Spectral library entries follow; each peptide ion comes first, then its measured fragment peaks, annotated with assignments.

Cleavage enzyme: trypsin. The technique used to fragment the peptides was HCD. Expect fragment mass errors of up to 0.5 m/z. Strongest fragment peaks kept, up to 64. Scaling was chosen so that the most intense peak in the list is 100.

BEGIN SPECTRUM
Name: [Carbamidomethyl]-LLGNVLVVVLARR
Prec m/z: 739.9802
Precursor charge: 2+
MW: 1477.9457
129.1; I=50 / 130.0; I=15 / 136.1; I=34 / 143.1; I=100 "a1" / 147.1; I=16 /
155.1; I=14 / 157.1; I=16 / 159.1; I=18 / 173.1; I=18 / 175.2; I=39 "y1" /
178.0; I=24 / 183.1; I=14 / 185.1; I=21 / 187.1; I=16 / 199.1; I=14 /
201.1; I=21 / 210.0; I=17 / 211.1; I=13 / 212.1; I=12 / 213.2; I=22 /
227.1; I=13 / 228.1; I=13 / 240.1; I=36 / 241.1; I=38 / 242.2; I=24 /
243.2; I=13 / 256.2; I=72 "a2" / 258.1; I=21 / 259.2; I=26 / 279.2; I=13 /
284.2; I=29 "b2" / 285.2; I=16 / 298.2; I=18 / 324.1; I=17 / 327.2; I=13 /
341.1; I=13 / 341.4; I=14 "b3" / 342.1; I=13 / 371.2; I=12 / 389.1; I=20 /
398.2; I=13 / 423.3; I=22 / 424.2; I=16 / 425.2; I=15 / 441.2; I=18 /
442.1; I=16 / 455.3; I=31 "b4" / 461.2; I=14 / 554.3; I=32 "b5" / 557.3; I=14 /
597.5; I=13 / 598.5; I=12 / 614.5; I=13 "y5" / 655.0; I=17 "y12²⁺" / 721.8; I=14 /
751.5; I=12 / 752.7; I=16 / 770.5; I=12 / 908.7; I=14 / 909.7; I=12 /
1178.9; I=34 / 1195.9; I=33 "y11" / 1196.8; I=16 "y11 13C" / 1292.0; I=15
END SPECTRUM
Posterior probability: 0.90